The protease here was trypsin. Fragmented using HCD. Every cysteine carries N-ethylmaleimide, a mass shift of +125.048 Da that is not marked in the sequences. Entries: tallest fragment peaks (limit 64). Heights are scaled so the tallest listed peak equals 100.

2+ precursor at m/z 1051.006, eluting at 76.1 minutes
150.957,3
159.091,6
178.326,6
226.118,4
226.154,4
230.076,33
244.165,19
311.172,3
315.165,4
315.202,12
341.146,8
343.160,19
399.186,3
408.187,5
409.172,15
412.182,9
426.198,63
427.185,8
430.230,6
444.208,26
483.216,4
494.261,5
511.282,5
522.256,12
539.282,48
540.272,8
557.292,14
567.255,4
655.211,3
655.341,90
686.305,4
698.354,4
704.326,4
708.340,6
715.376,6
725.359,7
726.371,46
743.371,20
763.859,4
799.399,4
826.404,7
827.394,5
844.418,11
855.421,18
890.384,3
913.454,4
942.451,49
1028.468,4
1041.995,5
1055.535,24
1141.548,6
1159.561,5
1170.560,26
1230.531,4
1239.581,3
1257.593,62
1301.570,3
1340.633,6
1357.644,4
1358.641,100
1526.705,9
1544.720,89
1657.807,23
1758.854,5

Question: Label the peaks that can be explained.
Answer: y2 +PK 244.165, y3 +A 315.202, y4 +D 430.230, y6 +PQ 655.341, y7 +A 726.371, y8 +E 855.421, y9 +S 942.451, y10 +L 1055.535, y11 +D 1170.560, y12 +S 1257.593, y13 +T 1358.641, y14 +W 1544.720, y15 +L 1657.807, y16 +T 1758.854, b2 +DN 230.076, b3 +L 343.160, b4 +T 444.208, b5 +L 557.292, b6 +W 743.371, b7 +T 844.418, b10 +SDL 1159.561, y2-H2O 226.154, y12-H2O 1239.581, y13-H2O 1340.633, y14-H2O++ 763.859, b4-H2O 426.198, b4-NH3 427.185, b5-H2O 539.282, b6-H2O 725.359, b7-H2O 826.404, b7-NH3 827.394, b9-H2O 1028.468, b10-H2O 1141.548, b14-NH3 1526.705, a3 315.165, a6 715.376, p-H2O++ 1041.995, int(PQ) 226.118, int(PQD) 341.146, int(APQD) 412.182, immonium W 159.091

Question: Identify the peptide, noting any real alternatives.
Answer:
1) DNLTLWTSDLSEAPQDAPK (almost certain)